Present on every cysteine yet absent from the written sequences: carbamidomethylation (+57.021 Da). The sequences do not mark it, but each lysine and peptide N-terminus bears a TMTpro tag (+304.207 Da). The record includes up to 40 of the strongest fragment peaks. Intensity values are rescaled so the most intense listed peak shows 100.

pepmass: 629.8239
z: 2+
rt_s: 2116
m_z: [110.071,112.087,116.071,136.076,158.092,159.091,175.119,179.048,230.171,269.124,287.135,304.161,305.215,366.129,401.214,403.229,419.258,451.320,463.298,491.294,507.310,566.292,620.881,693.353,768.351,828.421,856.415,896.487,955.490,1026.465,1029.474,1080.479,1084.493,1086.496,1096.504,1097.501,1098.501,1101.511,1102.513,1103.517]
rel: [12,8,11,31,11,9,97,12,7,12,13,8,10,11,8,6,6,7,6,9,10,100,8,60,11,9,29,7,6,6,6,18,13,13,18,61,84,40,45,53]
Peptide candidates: {"WSDYVER": "99%"}
Modifications: only the fixed ones; Chemical formula: C51[13C]7H84N12[15N]2O17; Precursor error: +1.4 ppm; Cleavages seen: 5 of 6; Protein: Paired amphipathic helix protein Sin3a (SIN3A, Q96ST3); Location: 1098-1104; Taxon: Homo sapiens
Peak labels:
112.087: imm. R-NH3
136.076: imm. Y
158.092: y1-NH3
159.091: imm. W
175.119: y1
287.135: y2-NH3
304.161: y2
305.215: tag ion
366.129: SDY internal
403.229: y3
463.298: a1
491.294: b1
566.292: y4
693.353: b3
768.351: y6
828.421: a4
856.415: b4
955.490: b5

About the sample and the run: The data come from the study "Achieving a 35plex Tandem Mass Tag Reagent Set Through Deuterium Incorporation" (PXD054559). The sample analysed here came from Homo sapiens. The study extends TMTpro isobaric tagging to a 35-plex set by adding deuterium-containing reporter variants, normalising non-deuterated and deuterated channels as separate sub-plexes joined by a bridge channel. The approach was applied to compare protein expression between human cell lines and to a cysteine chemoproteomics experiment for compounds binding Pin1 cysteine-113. Experimental condition: material: cells. Enzymatic digestion was performed using trypsin. Fragmentation technique: HCD.